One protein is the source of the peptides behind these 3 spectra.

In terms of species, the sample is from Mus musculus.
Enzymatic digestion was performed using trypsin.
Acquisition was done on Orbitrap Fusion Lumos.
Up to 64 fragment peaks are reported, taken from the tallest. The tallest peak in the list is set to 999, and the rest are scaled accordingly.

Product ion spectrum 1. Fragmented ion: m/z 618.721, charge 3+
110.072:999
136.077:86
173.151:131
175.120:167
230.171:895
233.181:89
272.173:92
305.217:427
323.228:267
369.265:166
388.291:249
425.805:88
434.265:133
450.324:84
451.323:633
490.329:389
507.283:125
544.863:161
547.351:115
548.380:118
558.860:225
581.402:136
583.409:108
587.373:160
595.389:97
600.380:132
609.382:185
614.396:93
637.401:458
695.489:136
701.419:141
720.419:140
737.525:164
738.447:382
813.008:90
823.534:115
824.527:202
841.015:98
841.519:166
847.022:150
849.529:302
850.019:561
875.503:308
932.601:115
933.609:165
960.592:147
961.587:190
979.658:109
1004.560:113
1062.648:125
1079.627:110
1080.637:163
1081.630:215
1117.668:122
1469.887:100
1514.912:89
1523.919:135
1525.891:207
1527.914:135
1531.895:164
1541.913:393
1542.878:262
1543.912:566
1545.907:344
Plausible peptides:
1. (tmtpro)-K(tmtpro)LEHTWK(tmtpro), almost certain, 99%
Peak identities: immonium H (110.072) | tag ion (305.217) | b1(2+) (369.265) | b2(2+) (425.805) | y1 (451.323) | b3(2+) (490.329) | b4(2+) (558.860) | b5-18(2+) (600.380) | b5(2+) (609.382) | y2 (637.401) | b1 (737.525) | y3 (738.447) | y4 (875.503) | b3 (979.658) | y5 (1004.560)

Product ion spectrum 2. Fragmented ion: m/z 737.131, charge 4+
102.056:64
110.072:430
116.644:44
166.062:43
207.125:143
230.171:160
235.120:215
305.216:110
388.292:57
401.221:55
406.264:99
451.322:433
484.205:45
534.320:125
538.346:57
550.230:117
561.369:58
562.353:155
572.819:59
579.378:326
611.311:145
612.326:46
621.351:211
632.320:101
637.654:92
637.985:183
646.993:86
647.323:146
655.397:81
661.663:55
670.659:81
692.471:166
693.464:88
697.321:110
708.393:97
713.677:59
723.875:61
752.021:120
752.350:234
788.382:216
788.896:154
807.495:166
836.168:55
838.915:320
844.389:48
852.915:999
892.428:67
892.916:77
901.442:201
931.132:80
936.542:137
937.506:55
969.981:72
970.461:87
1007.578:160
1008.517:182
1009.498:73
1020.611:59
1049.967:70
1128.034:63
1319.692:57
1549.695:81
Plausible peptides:
1. (tmtpro)-TQSSGQDGRPQEEPHAEDLQK(tmtpro), almost certain, 99%
Peak identities: immonium E (102.056) | immonium H (110.072) | PH-28 internal (207.125) | PH internal (235.120) | tag ion (305.216) | b1 (406.264) | y1 (451.322) | PQEE internal (484.205) | b2 (534.320) | PHAED internal (550.230) | y2-18 (561.369) | y2-17 (562.353) | y7(2+) (572.819) | y2 (579.378) | b9(2+) (611.311) | b3 (621.351) | b15(3+) (646.993) | b15(3+) isotope (647.323) | b16(3+) (670.659) | y3 (692.471) | b4 (708.393) | b17(3+) (713.677) | b11(2+) (723.875) | b18(3+) (752.021) | b18(3+) isotope (752.350) | b12(2+) (788.382) | y4 (807.495) | b13-17(2+) (844.389) | b13(2+) (852.915) | b14-18(2+) (892.428) | b14-17(2+) (892.916) | b14(2+) (901.442) | y5 (936.542) | b15(2+) (969.981) | y6 (1007.578) | b7 (1008.517)

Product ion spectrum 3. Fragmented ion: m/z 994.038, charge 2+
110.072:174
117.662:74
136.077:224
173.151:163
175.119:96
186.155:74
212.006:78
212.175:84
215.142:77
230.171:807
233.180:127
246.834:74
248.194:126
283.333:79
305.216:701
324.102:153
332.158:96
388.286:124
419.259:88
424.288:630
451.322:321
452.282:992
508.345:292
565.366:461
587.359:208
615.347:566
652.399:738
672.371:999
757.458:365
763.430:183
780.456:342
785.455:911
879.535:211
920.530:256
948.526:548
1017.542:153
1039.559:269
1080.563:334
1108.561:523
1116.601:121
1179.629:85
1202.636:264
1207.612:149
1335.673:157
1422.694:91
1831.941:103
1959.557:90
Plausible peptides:
1. (tmtpro)-FYGLYC(cam)VQSGGK(tmtpro), almost certain, 99%
Peak identities: immonium Y (136.077) | tag ion (305.216) | YC(cam) internal (324.102) | a1 (424.288) | y1 (451.322) | b1 (452.282) | y2 (508.345) | y3 (565.366) | a2 (587.359) | b2 (615.347) | y4 (652.399) | b3 (672.371) | a4 (757.458) | y5-17 (763.430) | y5 (780.456) | b4 (785.455) | y6 (879.535) | a5 (920.530) | b5 (948.526) | y7 (1039.559) | a6 (1080.563) | b6 (1108.561) | a7 (1179.629) | y8 (1202.636) | b7 (1207.612) | b8 (1335.673) | b9 (1422.694)

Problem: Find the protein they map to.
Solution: Phosphatidylinositol 4-phosphate 5-kinase type-1 gamma (Pip5k1c, O70161).

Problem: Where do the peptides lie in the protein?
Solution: FYGLYCVQSGGK (220-231), KLEHTWK (408-414), TQSSGQDGRPQEEPHAEDLQK (552-572).

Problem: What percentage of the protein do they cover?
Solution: 40 of 661 residues, which is 6%.